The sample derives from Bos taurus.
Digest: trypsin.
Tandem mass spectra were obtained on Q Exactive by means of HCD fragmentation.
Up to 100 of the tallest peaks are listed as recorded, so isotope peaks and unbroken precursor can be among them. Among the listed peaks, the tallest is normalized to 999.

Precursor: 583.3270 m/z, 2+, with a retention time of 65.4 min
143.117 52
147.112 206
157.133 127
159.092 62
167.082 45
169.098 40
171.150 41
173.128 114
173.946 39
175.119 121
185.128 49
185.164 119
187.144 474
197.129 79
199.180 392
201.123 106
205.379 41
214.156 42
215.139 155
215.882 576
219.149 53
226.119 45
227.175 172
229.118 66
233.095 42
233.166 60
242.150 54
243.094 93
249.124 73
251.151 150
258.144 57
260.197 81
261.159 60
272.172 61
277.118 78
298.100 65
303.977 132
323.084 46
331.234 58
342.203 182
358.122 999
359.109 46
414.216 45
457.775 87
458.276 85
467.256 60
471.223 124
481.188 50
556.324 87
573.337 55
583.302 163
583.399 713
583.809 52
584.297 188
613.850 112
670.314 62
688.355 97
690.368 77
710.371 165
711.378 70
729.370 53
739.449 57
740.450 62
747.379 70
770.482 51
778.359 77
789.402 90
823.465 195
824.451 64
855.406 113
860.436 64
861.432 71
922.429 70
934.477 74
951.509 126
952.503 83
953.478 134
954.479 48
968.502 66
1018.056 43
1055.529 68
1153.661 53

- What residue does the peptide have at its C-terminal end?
  Lysine (K).

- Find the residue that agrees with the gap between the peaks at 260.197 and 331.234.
  The gap comes to 71.037. The residue that fits is alanine (A), residue mass 71.037.

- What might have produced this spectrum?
  TLQISYEALK [0.99]

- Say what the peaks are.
  147.112  y1
187.144  a2
197.129  b2-H2O
215.139  b2
260.197  y2
331.234  y3
467.256  y8-H2O²⁺
710.371  y6
711.378  y6 iso1
951.509  y8

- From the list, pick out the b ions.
  b2.

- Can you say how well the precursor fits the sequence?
  Calc. m/z 583.3268, error +0.3 ppm.

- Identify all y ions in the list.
  y1, y2, y3, y6 and y8.